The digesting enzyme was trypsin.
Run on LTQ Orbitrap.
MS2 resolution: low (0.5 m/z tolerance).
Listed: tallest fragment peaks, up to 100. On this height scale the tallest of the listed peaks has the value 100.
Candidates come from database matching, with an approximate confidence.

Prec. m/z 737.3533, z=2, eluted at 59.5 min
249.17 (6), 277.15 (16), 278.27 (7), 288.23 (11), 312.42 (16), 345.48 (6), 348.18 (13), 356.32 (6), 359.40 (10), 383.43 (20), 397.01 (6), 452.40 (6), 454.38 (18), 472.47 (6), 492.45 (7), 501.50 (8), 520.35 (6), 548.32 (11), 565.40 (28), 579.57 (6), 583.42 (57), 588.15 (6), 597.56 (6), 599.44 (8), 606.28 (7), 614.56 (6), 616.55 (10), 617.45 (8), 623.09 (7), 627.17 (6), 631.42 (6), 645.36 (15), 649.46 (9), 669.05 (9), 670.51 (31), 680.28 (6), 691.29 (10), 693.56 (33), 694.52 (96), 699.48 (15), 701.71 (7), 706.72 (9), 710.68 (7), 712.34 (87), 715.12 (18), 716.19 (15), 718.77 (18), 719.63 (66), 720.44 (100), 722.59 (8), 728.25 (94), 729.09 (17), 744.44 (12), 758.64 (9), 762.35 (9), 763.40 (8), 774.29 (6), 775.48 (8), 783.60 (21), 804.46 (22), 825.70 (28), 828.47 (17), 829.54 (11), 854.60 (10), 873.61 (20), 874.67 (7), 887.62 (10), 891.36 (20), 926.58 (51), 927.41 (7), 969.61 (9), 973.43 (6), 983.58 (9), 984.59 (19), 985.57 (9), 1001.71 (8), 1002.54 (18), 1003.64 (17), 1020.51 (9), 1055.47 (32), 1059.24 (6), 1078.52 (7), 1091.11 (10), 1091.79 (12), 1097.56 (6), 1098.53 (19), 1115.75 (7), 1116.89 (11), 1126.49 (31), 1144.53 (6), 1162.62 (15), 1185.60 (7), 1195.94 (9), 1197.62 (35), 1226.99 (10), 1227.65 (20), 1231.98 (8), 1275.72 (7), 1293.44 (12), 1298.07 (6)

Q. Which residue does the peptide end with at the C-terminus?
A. That is arginine (R).

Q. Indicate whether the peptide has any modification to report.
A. Yes, record a heavy SILAC label on R13.

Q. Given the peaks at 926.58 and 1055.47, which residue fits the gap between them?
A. Observed difference: 128.89. Matching residue: glutamate (E). Residue mass: 129.04.

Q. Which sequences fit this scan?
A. {"FEAAETLEEAAMR(+6.02)": 0.99}

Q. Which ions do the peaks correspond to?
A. 249.17 a2 | 277.15 b2 | 312.42 y2 | 348.18 b3 | 383.43 y3 | 454.38 y4 | 520.35 a5 | 548.32 b5 | 565.40 y5-H2O | 583.42 y5 | 599.44 y11^2 | 631.42 b6-H2O | 649.46 b6 | 712.34 y6 | 728.25 prec-H2O^2 | 744.44 b7-H2O | 762.35 b7 | 891.36 b8 | 926.58 y8 | 927.41 y8 isotope | 1002.54 b9-H2O | 1020.51 b9 | 1055.47 y9 | 1126.49 y10 | 1144.53 b11-H2O | 1162.62 b11 | 1197.62 y11 | 1275.72 b12-H2O | 1293.44 b12

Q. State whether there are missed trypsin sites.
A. There are none.

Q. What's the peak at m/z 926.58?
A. The identity of the m/z 926.58 peak is y8: the last 8 residues (TLEEAAMR), charge 1+.